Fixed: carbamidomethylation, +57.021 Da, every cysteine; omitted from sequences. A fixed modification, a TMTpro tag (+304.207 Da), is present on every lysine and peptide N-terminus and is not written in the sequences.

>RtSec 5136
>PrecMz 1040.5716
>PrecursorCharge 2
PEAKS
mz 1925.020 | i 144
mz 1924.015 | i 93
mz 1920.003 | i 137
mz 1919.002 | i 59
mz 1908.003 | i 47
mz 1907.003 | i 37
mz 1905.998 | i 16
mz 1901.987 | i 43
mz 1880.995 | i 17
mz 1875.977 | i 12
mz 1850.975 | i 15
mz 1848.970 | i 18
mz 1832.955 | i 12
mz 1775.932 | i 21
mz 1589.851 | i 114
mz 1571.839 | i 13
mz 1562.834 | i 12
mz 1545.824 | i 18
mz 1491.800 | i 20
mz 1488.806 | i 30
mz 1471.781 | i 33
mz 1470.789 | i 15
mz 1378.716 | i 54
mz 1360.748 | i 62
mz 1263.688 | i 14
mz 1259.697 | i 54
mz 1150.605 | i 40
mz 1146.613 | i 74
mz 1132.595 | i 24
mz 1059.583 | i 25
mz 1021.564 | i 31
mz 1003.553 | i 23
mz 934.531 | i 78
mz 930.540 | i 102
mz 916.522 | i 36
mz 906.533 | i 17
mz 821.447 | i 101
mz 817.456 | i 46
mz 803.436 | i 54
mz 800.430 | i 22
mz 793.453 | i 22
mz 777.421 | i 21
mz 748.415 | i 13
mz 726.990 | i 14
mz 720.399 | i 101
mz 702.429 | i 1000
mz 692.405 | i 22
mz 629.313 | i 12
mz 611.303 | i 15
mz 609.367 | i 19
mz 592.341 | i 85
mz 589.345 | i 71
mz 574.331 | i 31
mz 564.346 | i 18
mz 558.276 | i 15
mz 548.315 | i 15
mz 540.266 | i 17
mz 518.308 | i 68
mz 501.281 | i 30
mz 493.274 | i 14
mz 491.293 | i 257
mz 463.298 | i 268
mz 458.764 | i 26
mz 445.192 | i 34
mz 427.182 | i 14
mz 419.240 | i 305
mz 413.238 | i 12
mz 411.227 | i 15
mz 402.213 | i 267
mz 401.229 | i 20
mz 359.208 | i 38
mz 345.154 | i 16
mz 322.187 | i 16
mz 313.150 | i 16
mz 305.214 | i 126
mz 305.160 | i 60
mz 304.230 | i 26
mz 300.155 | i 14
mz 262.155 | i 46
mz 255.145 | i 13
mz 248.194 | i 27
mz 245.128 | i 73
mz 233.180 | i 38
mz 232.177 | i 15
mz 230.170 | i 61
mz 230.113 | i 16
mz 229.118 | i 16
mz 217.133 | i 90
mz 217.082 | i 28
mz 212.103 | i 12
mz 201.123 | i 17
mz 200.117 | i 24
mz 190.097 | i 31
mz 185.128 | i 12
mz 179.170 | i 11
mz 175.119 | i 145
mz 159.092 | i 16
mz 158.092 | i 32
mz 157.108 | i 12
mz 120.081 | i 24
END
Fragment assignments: 120.081 Imm-F, 157.108 y1-H2O+, 158.092 y1-NH3+, 159.092 Imm-W, 175.119 y1+, 185.128 internal LA, 201.123 internal LS, 212.103 internal TQ-H2O, 217.082 internal SE, 217.133 internal PF-CO, 229.118 internal LD, 230.113 internal TQ, 245.128 internal PF, 300.155 internal DLA, 305.160 y2-NH3+, 305.214 cleaved tag, 322.187 y2+, 401.229 y3-H2O+, 402.213 y3-NH3+, 413.238 internal LDLA, 419.240 y3+, 445.192 internal SELD, 463.298 a1+, 491.293 b1+, 501.281 y4-NH3+, 518.308 y4+, 564.346 a2+, 574.331 b2-H2O+, 589.345 y5+, 592.341 b2+, 692.405 a3+, 702.429 y6+, 720.399 b3+, 793.453 a4+, 800.430 y7-NH3+, 803.436 b4-H2O+, 817.456 y7+, 821.447 b4+, 906.533 a5+, 916.522 b5-H2O+, 930.540 y8+, 934.531 b5+, 1003.553 b6-H2O+, 1021.564 b6+, 1059.583 y9+, 1132.595 b7-H2O+, 1146.613 y10+, 1150.605 b7+, 1259.697 y11+, 1263.688 b8+, 1360.748 y12+, 1378.716 b9+, 1470.789 y13-H2O+, 1471.781 y13-NH3+, 1488.806 y13+, 1491.800 b10+, 1562.834 b11+, 1571.839 y14-H2O+, 1589.851 y14+
Ranked matches:
1) WTQTLSELDLAVPFR: 0.99
Modified residues: only the fixed ones
Formula: C90[13C]7H151N21[15N]2O27
Calculated monoisotopic mass: 2079.1325 Da
Share of listed intensity explained: 78%
Cleavages seen: 14 of 14
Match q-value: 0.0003
Protein match: Nuclear migration protein nudC (Nudc, Q63525)
Residues: 175-189
Protein's organism: Rattus norvegicus
Precursor neutral mass: 2079.129 Da

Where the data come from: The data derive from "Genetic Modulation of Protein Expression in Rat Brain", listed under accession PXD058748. The biological material was derived from Rattus norvegicus. Sample conditions: material: whole brain. Cleaved with trypsin. Spectra were acquired by HCD fragmentation; the instrument was Orbitrap Fusion.